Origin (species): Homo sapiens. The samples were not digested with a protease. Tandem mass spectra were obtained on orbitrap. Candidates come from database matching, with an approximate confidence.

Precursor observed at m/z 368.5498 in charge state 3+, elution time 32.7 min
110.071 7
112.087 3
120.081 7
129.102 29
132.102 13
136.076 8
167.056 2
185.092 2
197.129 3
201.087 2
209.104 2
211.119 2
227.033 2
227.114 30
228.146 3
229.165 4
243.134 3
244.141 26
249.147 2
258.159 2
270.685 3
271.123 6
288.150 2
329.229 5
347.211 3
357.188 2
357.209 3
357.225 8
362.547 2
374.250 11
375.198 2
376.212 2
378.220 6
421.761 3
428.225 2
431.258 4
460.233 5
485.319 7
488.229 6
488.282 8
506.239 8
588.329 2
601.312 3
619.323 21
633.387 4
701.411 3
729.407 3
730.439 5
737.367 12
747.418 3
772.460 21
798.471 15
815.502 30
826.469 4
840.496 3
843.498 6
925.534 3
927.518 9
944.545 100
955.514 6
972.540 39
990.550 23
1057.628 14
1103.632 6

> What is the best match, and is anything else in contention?
SRLKMRAEL - 99%

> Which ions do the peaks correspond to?
| m/z | ion |
|---|---|
| 112.087 | imm. R-NH3 |
| 132.102 | y1 |
| 227.114 | b2-NH3 |
| 243.134 | y2-H2O |
| 244.141 | b2 |
| 329.229 | a3 |
| 357.188 | int. RAE |
| 357.225 | b3 |
| 362.547 | precursor-H2O^3 |
| 378.220 | b6-NH3^2 |
| 485.319 | b4 |
| 488.229 | int. MRAE |
| 488.282 | y4 |
| 601.312 | y5-H2O |
| 619.323 | y5 |
| 729.407 | y6-H2O |
| 747.418 | y6 |
| 772.460 | b6 |
| 815.502 | a7 |
| 826.469 | b7-NH3 |
| 843.498 | b7 |
| 944.545 | a8 |
| 955.514 | b8-NH3 |
| 972.540 | b8 |
| 1103.632 | precursor |